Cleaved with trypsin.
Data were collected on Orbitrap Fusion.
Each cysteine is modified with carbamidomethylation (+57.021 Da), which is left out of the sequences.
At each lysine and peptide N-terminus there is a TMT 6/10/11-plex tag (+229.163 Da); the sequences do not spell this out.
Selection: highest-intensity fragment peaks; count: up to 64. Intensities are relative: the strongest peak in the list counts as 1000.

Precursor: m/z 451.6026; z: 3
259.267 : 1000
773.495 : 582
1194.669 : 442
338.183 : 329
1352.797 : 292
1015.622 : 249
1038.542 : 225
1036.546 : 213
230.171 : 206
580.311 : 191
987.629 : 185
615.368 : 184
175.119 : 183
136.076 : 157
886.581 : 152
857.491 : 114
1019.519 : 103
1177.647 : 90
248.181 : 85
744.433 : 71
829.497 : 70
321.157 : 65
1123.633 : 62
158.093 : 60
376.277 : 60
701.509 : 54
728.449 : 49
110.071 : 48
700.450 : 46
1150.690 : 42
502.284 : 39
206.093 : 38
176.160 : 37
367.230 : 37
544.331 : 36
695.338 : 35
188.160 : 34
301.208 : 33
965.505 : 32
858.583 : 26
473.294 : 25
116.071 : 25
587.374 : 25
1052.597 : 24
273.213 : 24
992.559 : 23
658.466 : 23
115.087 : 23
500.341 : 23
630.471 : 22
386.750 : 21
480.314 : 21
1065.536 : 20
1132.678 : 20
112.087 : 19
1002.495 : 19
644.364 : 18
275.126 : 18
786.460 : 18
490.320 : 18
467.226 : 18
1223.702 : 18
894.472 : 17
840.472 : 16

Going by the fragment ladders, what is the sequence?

Neutral precursor mass: 1351.786 Da, from m/z 451.6026 at charge 3+.

The y series is read from the C-terminus and starts from water plus a proton (19.018):
y1 175.119: +156.101 = R
y2 338.183: +163.064 = Y
y3 467.226: +129.043 = E
y4 580.311: +113.085 = L/I
y5 695.338: +115.027 = D
y6 1052.597: +357.259 = K(+229.16)
The last y ion falls 300.20 short of MH+, which corresponds to A with the terminal +229.16

b ions read from the N-terminal end; the starting point is a proton (1.007):
b1 301.208: +300.201 = A with the terminal +229.16
b2 658.466: +357.258 = K(+229.16)
b3 773.495: +115.029 = D
b4 886.581: +113.086 = L/I
b5 1015.622: +129.041 = E
Step from the final b ion to the whole peptide (MH+ - H2O): 319.16 = a gap (could be R + Y, in either order)

The matching sequence is AKDLEYR, which has a calculated mass of 1351.787 Da. Note that the steps do not separate L from I.

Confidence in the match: 0.99
Explained peaks: 112.09 = imm(R-NH3), 136.08 = imm(Y), 158.09 = y1-NH3, 175.12 = y1, 230.17 = whole tag, 273.21 = a1, 301.21 = b1, 321.16 = y2-NH3, 338.18 = y2, 467.23 = y3, 580.31 = y4, 630.47 = a2, 658.47 = b2, 695.34 = y5, 773.50 = b3, 858.58 = a4, 886.58 = b4, 987.63 = a5, 1015.62 = b5, 1052.60 = y6, 1352.80 = p